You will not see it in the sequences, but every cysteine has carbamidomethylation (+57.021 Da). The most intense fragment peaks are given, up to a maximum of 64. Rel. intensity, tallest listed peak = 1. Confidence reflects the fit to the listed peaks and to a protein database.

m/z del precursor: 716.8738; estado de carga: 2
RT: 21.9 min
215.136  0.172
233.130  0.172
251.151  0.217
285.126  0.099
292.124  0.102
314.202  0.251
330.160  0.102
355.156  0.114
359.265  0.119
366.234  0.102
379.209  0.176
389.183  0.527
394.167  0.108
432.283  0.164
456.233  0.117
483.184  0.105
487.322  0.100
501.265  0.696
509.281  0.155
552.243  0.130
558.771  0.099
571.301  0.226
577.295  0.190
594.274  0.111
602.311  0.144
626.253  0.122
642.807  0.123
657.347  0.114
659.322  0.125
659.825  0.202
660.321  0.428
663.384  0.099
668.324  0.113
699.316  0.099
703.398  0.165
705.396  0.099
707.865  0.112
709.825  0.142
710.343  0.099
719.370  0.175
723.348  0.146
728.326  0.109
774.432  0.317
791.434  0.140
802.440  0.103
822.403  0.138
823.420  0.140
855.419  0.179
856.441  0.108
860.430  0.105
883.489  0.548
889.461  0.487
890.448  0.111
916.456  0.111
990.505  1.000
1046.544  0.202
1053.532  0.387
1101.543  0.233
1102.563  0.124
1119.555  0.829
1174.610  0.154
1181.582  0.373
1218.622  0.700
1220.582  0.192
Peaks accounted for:
m/z 359.265: y3
m/z 487.322: y4
m/z 703.398: y6
m/z 774.432: y7
m/z 889.461: y8
m/z 990.505: y9
m/z 1119.555: y10
m/z 1218.622: y11
m/z 215.136: b2
m/z 314.202: b3
m/z 659.322: b6
m/z 379.209: y7-NH3^2
m/z 1101.543: y10-H2O
m/z 657.347: y12-H2O^2
m/z 707.865: parent-H2O^2
Proposed sequence: TLVETDASEQLVK 99%
Mods: none; Calculated mass: 1431.7457 Da; Bonds covered: 8 of 12; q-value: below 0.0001; Protein match: CMRF35-like molecule 1 (Cd300lf, Q6SJQ7); Protein positions: 65-77; Taxon: Mus musculus; Precursor neutral mass: 1431.733 Da; Order not fixed by the main ion series: T1-L2, S8-E9, L11-K13

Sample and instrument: In terms of species, the sample is from Mus musculus. Conditions of this sample: material: spleen macrophages; health: beta-thalassemia; genotype: Hbbth3/+ (heterozygous beta1/beta2 globin deletion). The sample was digested using trypsin. Recorded on timsTOF Pro 2.